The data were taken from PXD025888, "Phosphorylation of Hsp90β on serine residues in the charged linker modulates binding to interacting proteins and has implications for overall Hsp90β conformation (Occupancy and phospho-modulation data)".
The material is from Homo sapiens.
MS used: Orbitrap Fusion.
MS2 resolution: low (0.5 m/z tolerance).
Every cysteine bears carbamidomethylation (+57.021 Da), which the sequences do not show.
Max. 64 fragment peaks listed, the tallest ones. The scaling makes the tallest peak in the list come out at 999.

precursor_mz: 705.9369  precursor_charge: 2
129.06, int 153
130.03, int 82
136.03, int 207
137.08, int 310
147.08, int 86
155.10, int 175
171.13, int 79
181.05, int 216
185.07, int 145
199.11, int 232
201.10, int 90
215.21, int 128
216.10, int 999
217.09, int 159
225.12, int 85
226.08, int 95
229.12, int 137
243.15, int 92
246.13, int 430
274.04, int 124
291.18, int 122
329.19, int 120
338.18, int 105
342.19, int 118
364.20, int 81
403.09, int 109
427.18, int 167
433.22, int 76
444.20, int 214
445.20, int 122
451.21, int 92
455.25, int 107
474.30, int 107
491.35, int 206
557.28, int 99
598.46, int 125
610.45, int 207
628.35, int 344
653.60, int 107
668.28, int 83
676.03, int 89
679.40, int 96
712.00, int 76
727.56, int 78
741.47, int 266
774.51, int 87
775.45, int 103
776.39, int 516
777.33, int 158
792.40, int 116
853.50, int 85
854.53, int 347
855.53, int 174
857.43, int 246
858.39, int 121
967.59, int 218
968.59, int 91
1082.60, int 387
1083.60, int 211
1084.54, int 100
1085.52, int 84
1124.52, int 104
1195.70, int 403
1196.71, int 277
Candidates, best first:
  SQLDIIIHSLK(+8.01)K(+8.01) [0.99]
Modified residues: a heavy SILAC label on K11 and a heavy SILAC label on K12
Formula: C51[13C]12H111N13[15N]4O18
Calculated monoisotopic mass: 1409.8577 Da
Precursor mass error: +1.1 ppm
Bond coverage: 9 of 11
Protein match: X-ray repair cross-complementing protein 5 (XRCC5, P13010)
Measured neutral mass: 1409.859 Da
Stretches of unproven order: S1-Q2, S9-L10
Ion assignments: [(137.08, "y1-18"), (155.10, "y1"), (199.11, "b2-17"), (216.10, "b2"), (291.18, "y2"), (329.19, "b3"), (427.18, "b4-17"), (444.20, "b4"), (474.30, "y4-17"), (491.35, "y4"), (557.28, "b5"), (598.46, "y10^2+"), (628.35, "y5"), (741.47, "y6"), (854.53, "y7"), (855.53, "y7 isotope"), (967.59, "y8"), (968.59, "y8 isotope"), (1082.60, "y9"), (1083.60, "y9 isotope"), (1195.70, "y10"), (1196.71, "y10 isotope")]